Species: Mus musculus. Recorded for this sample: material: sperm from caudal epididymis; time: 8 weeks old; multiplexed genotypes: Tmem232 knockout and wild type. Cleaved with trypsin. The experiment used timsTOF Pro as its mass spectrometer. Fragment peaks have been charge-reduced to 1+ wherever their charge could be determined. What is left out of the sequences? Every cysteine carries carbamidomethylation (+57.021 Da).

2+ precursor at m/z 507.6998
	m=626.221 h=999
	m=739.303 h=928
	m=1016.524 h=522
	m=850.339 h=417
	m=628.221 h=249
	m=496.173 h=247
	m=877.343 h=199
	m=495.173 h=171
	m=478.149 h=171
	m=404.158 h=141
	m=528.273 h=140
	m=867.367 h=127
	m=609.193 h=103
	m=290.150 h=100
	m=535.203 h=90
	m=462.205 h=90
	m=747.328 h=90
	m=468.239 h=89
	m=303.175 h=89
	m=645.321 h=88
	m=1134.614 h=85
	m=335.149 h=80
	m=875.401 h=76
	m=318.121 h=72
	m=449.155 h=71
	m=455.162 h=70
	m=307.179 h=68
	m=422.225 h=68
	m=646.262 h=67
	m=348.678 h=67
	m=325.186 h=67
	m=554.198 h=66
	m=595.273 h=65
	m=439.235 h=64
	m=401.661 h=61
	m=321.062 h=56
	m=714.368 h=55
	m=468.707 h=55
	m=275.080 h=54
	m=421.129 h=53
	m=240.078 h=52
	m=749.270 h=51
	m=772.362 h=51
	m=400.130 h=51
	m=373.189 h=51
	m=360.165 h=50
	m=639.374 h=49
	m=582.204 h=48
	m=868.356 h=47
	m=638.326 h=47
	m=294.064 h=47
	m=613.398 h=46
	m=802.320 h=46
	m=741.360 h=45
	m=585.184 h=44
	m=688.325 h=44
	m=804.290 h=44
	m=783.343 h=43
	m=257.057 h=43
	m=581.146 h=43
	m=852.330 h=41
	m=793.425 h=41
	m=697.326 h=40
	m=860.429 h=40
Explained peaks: 318.121 [y_2-NH3]; 325.186 [b_3-CH4SO]; 335.149 [y_2]; 373.189 [int(QIM)]; 478.149 [y_3-NH3]; 609.193 [y_4-NH3]; 626.221 [y_4]; 739.303 [y_5]; 850.339 [y_6-NH3]; 867.367 [y_6]
Peptide: M[+15.9949]QIMCCR
ID confidence: 99%
Other candidates: none
PTMs: oxidation on M1; Formula: C37H67N13O12S4; Bond coverage: 4 of 6; Species: Mus musculus; Order not shown by the fragments: M4-C5, C6-R7